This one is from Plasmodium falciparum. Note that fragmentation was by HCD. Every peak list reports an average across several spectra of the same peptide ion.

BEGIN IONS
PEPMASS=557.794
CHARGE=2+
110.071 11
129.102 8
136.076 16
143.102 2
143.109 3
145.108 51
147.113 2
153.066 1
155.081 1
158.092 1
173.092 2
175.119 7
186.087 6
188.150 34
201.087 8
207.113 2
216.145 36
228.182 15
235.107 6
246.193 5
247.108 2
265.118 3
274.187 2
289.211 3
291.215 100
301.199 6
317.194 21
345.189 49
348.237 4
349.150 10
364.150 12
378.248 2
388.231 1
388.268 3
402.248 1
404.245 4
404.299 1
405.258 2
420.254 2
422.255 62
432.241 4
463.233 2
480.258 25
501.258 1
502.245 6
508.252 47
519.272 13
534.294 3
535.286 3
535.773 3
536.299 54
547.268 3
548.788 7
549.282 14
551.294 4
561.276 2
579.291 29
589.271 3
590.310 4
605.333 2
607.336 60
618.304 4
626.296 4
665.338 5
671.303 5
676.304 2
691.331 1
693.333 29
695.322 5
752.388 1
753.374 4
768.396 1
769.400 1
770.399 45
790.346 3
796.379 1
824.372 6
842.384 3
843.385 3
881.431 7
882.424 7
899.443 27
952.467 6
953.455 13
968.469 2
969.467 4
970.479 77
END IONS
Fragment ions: imm. Y at 136.076, intact tag at 145.108, internal-AN-28 at 158.092, internal-AN at 186.087, a1 at 188.150, internal-YA-28 at 207.113, b1 at 216.145, internal-YA at 235.107, y1-17 at 274.187, y1 at 291.215, a2 at 317.194, b2 at 345.189, internal-YAN at 349.150, internal-EYA at 364.150, y2-18 at 404.245, y2 at 422.255, a3 at 480.258, b3 at 508.252, y3-17 at 519.272, y3 at 536.299, precursor-18^2 at 548.788, precursor-17^2 at 549.282, a4 at 551.294, b4-18 at 561.276, b4 at 579.291, y4-17 at 590.310, y4 at 607.336, a5 at 665.338, b5-17 at 676.304, b5 at 693.333, y5-17 at 753.374, y5 at 770.399, a6 at 796.379, b6 at 824.372, y6-18 at 881.431, y6-18 iso1 at 882.424, y6 at 899.443
Hits:
  (+144.10)-AEYANMK(+144.10) (99%)
Elemental formula: C43[13C]6H79N11[15N]2O14S
Intensity explained: 76%
Residues whose order the peaks leave open: none